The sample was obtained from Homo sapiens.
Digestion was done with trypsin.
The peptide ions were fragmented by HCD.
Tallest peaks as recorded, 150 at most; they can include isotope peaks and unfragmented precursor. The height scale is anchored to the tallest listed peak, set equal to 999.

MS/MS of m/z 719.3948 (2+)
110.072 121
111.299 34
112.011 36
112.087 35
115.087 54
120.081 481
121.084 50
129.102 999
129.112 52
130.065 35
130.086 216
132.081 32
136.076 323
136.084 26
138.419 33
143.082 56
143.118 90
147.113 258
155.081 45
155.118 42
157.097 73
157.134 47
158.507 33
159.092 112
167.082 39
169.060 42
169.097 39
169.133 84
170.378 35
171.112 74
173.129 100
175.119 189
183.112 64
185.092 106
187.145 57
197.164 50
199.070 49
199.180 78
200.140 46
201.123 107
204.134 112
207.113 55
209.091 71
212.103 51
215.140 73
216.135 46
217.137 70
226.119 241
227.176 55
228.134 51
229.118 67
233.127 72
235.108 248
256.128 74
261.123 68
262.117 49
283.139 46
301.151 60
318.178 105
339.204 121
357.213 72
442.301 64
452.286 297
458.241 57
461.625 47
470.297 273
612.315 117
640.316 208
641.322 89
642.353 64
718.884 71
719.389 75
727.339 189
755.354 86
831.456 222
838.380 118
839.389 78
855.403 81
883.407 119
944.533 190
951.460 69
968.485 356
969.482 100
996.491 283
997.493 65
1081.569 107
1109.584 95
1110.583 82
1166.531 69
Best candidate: VQ(deam)KLLQDFFNGK, probable
Error: +6.0 ppm; Share of listed intensity explained: 46%; From protein: Heat shock 70 kDa protein 6 (HSPA6, P17066); Species: Homo sapiens; Order not shown by the fragments: V1-Q2
Ions assigned:
120.081 → Imm-F
121.084 → Imm-F isotope
129.102 → y1-H2O
130.086 → y1-NH3
147.113 → y1
201.123 → a2
204.134 → y2
229.118 → b2
301.151 → y3-NH3
318.178 → y3
339.204 → b3-H2O
357.213 → b3
442.301 → a4
452.286 → b4-H2O
470.297 → b4
612.315 → y5
719.389 → precursor 2+
727.339 → y6
838.380 → y7-NH3
839.389 → y7-NH3 isotope
855.403 → y7
951.460 → y8-NH3
968.485 → y8
969.482 → y8 isotope
1081.569 → y9